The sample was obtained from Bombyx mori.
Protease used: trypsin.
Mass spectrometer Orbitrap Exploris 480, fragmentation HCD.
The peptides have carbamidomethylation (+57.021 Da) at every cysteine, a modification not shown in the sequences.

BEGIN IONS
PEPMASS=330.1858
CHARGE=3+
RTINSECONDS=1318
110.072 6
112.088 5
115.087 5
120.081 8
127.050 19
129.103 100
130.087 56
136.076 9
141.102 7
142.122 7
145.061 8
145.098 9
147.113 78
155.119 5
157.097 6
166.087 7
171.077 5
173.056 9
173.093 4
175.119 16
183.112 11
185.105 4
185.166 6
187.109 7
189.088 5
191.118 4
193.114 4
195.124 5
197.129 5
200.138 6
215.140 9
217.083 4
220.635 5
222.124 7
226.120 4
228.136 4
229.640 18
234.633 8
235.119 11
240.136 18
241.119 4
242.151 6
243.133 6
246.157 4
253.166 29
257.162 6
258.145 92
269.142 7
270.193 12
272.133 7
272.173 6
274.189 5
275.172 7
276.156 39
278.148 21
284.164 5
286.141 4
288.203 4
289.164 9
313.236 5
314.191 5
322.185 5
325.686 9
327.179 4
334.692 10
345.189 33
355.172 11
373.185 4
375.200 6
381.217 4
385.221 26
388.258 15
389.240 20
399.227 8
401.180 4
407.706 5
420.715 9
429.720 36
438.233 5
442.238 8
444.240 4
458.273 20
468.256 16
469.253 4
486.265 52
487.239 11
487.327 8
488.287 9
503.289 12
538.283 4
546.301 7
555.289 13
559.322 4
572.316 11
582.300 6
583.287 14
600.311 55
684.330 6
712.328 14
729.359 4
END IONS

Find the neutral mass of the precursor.
987.536 Da, obtained as 3 × (m/z − 1.00728).

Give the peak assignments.
y1 at 147.113; y2 at 276.156; y3 at 389.240; y3 2+ at 195.124; y4 at 503.289; y7 2+ at 438.233; b2 at 270.193; b3 at 385.221; b3 2+ at 193.114; b4 at 486.265; b5 at 600.311; y1-H2O at 129.103; y1-NH3 at 130.087; y2-H2O at 258.145; y7-NH3 2+ at 429.720; b2-NH3 at 253.166; b4-H2O at 468.256; b4-H2O 2+ at 234.633; b5-H2O at 582.300; b5-NH3 at 583.287; a4 at 458.273; a5 at 572.316; internal DT-CO at 189.088; internal NI-CO at 200.138; internal IE-CO at 215.140; internal DT at 217.083; internal NI at 228.136; internal IE at 243.133; internal RDT-H2O at 355.172; internal RDT at 373.185; immonium R-NH3 at 112.088

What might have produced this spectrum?
IRDTNIEK (secure)